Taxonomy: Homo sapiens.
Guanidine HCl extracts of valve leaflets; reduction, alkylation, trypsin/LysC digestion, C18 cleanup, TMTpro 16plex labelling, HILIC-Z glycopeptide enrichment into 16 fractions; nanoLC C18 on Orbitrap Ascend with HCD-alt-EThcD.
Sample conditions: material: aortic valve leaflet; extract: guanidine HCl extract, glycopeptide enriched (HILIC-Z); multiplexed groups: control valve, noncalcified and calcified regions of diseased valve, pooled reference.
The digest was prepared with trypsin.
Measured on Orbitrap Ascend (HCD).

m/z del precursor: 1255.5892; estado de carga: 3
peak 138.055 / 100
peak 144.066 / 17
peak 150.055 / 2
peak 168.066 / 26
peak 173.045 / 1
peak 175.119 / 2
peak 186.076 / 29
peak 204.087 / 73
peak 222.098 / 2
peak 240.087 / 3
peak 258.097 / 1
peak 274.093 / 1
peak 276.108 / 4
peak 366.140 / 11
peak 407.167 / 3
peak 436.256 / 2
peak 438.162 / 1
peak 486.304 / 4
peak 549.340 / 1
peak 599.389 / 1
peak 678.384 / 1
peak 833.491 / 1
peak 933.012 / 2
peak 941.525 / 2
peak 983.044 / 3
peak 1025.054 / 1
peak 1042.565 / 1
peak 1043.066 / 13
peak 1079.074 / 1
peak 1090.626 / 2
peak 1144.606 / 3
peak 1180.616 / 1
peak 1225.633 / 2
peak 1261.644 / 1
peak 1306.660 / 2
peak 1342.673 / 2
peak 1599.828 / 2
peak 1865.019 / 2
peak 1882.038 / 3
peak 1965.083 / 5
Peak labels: 175.119: y1 +R; 486.304: y4 +PTL; 599.389: y5 +L; 833.491: y7 +SF; 1090.626: y10 +GSL; 436.256: b1 +(+304.21)-M; 549.340: b2 +I; 678.384: b3 +E; 138.055: HexNAc fragment; 144.066: HexNAc fragment; 168.066: HexNAc-2H2O; 186.076: HexNAc-H2O; 204.087: HexNAc; 274.093: NeuAc-H2O; 366.140: HexHexNAc; 941.525: Y0²⁺; 1043.066: Y1²⁺; 1144.606: Y2²⁺; 1225.633: Y3²⁺; 1306.660: Y4²⁺; 1882.038: Y0
Possible peptides: {"(+304.21)-MIENGSLSFLPTLR carrying about 1882 Da of N-glycan of unsettled composition, taking the precursor as the M+1 isotope peak": 0.90}
Precursor neutral mass: 3763.746 Da